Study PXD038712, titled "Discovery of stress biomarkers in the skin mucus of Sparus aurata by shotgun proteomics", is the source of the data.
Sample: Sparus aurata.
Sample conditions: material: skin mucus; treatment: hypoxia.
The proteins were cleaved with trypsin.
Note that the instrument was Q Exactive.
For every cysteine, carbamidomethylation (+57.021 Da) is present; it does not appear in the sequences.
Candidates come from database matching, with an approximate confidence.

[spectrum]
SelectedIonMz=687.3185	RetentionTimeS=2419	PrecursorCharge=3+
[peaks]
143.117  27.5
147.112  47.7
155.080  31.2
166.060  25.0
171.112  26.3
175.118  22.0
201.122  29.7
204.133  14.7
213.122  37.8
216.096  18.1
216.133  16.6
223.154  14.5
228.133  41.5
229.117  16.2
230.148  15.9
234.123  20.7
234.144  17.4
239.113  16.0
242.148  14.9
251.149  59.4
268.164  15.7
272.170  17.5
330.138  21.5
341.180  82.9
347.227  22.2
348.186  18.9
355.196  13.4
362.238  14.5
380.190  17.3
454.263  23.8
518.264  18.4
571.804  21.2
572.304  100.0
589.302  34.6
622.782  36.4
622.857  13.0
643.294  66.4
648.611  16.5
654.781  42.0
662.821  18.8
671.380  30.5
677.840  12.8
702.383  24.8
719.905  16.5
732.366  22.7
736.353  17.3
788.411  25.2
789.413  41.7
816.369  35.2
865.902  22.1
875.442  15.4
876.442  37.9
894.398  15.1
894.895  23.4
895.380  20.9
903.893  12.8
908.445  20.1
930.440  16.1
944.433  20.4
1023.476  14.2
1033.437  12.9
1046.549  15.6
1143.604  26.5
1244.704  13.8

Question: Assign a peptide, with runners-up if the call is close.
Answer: NSQVCFSTLDHKPCNPR - 0.99

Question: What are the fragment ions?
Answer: 175.118 y1, 272.170 y2, 643.294 y5, 908.445 y7, 1023.476 y8, 662.821 y11++, 736.353 y12++, 816.369 y13++, 865.902 y14++, 330.138 b3, 894.895 b15++

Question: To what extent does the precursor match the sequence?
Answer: Calculated m/z 687.3194 implies an error of -1.3 ppm.

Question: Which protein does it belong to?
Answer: protein-serine/threonine phosphatase (PPM1B, A0A671XY65), residues 172 to 188.

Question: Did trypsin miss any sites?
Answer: No site was missed.

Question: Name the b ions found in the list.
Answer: b3 and b15.